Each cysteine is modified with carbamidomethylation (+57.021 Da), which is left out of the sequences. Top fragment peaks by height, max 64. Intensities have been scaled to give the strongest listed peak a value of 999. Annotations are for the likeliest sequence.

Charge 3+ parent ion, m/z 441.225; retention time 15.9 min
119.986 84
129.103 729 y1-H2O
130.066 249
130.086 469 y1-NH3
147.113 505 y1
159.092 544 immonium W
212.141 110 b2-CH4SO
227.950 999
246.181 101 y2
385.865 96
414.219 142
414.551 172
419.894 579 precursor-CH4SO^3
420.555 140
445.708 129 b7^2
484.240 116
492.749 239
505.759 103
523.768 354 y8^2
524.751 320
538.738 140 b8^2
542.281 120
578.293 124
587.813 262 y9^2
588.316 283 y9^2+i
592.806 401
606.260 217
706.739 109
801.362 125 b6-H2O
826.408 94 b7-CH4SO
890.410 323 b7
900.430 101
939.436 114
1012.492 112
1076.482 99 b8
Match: M[+15.9949]KEREEAWVK (secure)
Modified residues: oxidation on M1
Explained intensity: 55%
Bonds covered: 5 of 9
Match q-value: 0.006

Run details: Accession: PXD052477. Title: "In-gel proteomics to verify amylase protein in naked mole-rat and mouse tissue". The study covers Mus musculus and Heterocephalus glaber. Sample details: extract: in-gel tryptic digest. The proteins had been digested by trypsin. Fragmentation was carried out by HCD, with Orbitrap Exploris 480 as the instrument.